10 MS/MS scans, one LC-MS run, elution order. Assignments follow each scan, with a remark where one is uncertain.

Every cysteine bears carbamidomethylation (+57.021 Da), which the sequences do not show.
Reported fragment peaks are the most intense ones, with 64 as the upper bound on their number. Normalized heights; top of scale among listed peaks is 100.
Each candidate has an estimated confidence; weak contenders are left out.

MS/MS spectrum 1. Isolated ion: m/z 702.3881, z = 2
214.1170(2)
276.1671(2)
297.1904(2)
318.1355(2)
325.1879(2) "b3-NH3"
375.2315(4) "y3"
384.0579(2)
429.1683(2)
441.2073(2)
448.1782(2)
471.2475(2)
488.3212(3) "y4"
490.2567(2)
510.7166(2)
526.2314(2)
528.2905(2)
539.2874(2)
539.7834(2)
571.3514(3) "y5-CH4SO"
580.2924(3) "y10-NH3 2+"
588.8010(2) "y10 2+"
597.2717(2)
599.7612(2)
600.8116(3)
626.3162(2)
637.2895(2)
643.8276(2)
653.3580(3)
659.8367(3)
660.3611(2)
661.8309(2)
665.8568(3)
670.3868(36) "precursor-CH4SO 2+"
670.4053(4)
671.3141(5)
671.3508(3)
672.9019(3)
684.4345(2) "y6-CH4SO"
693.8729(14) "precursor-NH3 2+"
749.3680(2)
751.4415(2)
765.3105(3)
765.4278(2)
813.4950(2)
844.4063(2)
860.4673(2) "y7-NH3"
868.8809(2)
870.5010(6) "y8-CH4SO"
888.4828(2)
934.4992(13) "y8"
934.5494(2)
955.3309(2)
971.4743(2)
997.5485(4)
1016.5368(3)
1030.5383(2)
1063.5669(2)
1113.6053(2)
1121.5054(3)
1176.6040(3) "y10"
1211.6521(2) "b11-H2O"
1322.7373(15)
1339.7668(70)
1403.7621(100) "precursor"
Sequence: KVNQGELM[+15.9949]LSLR - probable, 90%
Monoisotopic mass: 1402.7602 Da
Precursor mass error: +1.0 ppm
Residues whose order the peaks leave open: K1-V2, N3-Q4, G5-M8, S10-R12

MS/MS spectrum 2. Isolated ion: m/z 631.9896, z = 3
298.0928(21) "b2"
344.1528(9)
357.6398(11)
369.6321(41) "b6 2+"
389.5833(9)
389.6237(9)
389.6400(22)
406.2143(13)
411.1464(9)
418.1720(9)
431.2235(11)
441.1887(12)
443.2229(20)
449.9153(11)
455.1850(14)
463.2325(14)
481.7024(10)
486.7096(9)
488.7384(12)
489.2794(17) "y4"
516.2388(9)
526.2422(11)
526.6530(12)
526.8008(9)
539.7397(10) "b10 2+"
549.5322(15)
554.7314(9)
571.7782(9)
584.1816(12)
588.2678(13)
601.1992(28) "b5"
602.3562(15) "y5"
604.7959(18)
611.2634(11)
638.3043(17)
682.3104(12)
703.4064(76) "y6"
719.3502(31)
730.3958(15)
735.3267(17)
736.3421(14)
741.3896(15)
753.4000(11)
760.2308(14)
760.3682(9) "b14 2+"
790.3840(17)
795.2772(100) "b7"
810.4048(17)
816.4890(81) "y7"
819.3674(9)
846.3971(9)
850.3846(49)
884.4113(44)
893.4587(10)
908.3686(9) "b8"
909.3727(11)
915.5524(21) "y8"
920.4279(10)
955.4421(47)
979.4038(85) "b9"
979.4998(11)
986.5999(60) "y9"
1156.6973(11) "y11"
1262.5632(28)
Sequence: CHTDSHGIAVITINTVR - secure, 99%
Monoisotopic mass: 1892.9527 Da
Precursor mass error: -3.0 ppm
Residues whose order the peaks leave open: C1-H2, T3-S5, T15-R17
Probable co-eluting peptide: TQNVYELQEAGAQGVCK, 3+, precursor 632.30. Ions: b3 344.1528, b4 443.2229, y4 463.2325, y7 719.3502, b6 735.3267, y8 790.3840

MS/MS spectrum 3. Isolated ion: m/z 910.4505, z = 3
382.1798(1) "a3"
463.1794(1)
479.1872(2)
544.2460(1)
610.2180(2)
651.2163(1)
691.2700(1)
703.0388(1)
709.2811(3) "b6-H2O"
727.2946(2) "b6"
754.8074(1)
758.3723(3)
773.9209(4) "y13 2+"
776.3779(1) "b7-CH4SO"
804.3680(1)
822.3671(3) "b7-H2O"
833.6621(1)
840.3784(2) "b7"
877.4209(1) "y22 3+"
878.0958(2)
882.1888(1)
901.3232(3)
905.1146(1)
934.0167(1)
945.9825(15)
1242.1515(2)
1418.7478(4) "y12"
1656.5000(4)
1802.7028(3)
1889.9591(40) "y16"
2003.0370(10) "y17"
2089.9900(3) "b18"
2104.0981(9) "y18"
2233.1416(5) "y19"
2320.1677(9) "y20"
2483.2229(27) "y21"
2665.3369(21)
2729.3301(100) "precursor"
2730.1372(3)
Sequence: VM[+15.9949]YSETIPMDKPIEARPDSHIQR - probable, 90%
Monoisotopic mass: 2728.3313 Da
Precursor mass error: -0.6 ppm
Residues whose order the peaks leave open: P8-D10, P12-D18, S19-R23

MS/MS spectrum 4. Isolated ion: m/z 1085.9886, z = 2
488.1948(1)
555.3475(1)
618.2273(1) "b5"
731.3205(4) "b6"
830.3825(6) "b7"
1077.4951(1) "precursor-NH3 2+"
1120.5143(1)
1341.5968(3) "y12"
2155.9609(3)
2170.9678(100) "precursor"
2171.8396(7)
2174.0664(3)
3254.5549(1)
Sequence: YEGHMIVPAGQGTDYEEFK - uncertain, 60%

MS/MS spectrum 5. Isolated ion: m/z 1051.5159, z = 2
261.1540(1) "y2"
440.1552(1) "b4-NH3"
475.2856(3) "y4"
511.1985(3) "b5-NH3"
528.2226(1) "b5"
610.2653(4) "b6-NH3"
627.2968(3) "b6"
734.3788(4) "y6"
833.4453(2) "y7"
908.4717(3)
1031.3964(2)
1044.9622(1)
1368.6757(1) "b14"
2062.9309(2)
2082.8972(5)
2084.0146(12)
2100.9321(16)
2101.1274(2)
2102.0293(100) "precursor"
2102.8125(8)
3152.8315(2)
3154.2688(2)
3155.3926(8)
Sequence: QCPAAVAQSEGGLVCVTINK - probable, 90%
Monoisotopic mass: 2101.0296 Da
Precursor mass error: -5.9 ppm
Residues whose order the peaks leave open: Q1-A5, A7-L13, C15-V16, T17-I18, N19-K20

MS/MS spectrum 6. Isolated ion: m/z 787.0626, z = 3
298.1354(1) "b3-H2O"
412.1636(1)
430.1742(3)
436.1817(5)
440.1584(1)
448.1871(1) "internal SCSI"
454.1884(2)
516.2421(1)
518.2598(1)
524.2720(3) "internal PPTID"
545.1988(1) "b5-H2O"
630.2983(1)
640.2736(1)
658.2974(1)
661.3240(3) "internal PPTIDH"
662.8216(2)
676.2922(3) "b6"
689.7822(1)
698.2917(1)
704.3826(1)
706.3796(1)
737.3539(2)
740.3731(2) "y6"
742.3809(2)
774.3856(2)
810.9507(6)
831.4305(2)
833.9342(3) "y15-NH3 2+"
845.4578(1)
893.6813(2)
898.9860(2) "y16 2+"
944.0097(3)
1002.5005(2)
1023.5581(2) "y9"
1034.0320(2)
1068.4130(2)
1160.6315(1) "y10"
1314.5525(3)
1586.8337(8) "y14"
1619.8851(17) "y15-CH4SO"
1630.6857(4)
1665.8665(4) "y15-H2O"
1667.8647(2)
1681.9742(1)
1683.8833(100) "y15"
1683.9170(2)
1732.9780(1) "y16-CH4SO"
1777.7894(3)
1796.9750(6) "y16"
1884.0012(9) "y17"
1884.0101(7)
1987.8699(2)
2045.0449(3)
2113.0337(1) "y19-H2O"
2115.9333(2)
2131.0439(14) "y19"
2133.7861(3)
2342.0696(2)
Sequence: EVSCSIPPTIDHGIITFAVM[+15.9949]R - probable, 90%
Monoisotopic mass: 2358.1712 Da
Precursor mass error: -2.2 ppm
Residues whose order the peaks leave open: E1-V2, S3-C4, P8-D11, G13-I15, T16-R21

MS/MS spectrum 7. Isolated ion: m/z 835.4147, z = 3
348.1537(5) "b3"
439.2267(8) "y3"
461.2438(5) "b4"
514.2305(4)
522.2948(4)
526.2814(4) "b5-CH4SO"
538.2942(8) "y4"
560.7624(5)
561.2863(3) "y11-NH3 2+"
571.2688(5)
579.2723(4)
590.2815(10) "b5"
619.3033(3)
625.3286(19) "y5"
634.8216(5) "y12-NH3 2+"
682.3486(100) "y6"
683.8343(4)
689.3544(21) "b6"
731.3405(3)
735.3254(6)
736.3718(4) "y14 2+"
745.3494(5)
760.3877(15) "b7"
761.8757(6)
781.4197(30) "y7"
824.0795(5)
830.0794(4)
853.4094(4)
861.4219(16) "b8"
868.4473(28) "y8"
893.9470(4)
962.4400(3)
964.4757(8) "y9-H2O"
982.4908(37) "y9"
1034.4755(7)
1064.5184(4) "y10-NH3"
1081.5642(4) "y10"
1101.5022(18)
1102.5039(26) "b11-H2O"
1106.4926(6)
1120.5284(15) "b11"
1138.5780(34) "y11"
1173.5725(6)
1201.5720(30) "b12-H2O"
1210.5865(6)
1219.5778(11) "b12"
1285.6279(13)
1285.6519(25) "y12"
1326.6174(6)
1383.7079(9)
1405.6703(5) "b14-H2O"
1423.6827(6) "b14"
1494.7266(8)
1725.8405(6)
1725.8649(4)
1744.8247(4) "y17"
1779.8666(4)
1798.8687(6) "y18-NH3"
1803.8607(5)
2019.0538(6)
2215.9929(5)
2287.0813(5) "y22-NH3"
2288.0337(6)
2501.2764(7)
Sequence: LSM[+15.9949]IEVATDGSVFGVNSVGSVYTR - secure, 99%
Monoisotopic mass: 2503.2265 Da
Precursor mass error: -1.7 ppm
Residues whose order the peaks leave open: L1-M3, D9-G10, Y22-R24

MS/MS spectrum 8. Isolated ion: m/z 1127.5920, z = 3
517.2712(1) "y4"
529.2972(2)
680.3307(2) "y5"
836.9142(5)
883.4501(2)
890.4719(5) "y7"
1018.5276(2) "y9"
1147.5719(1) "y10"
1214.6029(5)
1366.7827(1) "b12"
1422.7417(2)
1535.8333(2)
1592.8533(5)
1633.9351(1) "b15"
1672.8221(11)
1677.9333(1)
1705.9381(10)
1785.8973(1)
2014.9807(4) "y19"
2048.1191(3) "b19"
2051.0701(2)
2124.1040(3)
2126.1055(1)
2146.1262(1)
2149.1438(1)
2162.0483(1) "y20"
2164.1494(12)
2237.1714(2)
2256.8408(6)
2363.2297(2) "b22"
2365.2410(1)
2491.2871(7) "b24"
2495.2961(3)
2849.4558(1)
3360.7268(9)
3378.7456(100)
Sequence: LQALLNERPLAFPGLATNQGEEGAPLYQDVR - probable, 90%
Monoisotopic mass: 3379.7525 Da
Precursor mass error: +0.5 ppm
Residues whose order the peaks leave open: L1-A11, P13-L15, A16-Q19, G20-E21, G23-A24, P25-L26, Q28-R31
Probable co-eluting peptide: SHHPPQGTVTVLPALGLPM[+15.9949]TLPSFPEQPVGEK, 3+, precursor 1126.59. Ions: y5 529.2972, y8 883.4501, y11 1214.6029, b14 1422.7417, b15 1535.8333, b16 1592.8533, y15 1672.8221, b17 1705.9381, y16 1785.8973, b20 2051.0701, y20 2124.1040, b21 2164.1494, y21 2237.1714, b24 2495.2961, b27 2849.4558

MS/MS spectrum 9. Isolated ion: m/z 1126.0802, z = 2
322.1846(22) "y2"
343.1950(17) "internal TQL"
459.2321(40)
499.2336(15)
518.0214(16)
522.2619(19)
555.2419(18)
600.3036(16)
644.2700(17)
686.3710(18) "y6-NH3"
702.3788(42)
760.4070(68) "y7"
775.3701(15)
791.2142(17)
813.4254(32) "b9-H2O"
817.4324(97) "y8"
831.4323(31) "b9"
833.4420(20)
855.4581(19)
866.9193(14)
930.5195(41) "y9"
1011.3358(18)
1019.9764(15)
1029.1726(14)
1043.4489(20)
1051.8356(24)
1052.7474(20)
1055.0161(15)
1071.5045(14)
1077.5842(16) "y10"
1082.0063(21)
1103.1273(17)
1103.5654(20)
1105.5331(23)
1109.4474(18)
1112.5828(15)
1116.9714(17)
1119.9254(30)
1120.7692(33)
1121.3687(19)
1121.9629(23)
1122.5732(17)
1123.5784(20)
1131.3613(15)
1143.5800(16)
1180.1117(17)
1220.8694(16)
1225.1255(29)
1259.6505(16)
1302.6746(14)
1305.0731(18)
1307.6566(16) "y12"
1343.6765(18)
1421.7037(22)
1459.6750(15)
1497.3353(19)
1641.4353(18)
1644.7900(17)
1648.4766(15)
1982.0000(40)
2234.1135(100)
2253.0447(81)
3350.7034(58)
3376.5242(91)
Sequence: GAAAIFATQLDDFLGGGPVQFR - probable, 90%
Monoisotopic mass: 2250.1433 Da
Precursor mass error: +1.1 ppm
Residues whose order the peaks leave open: G1-Q9, G16-Q20, F21-R22

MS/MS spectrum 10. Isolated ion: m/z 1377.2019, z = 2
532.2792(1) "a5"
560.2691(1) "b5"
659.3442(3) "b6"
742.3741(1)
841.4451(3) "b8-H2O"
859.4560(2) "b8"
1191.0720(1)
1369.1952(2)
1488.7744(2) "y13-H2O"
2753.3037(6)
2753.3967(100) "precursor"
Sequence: M[+15.9949]AILDVSLPSGFVPDYTSLNELLSR - uncertain, 60%

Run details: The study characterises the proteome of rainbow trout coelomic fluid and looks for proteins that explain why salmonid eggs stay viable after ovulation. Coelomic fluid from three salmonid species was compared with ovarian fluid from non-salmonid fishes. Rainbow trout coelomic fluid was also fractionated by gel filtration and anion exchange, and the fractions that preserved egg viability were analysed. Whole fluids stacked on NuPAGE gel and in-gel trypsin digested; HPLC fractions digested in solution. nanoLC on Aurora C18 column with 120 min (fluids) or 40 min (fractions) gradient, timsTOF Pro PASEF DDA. The proteins had been digested by trypsin. These spectra were measured on timsTOF Pro.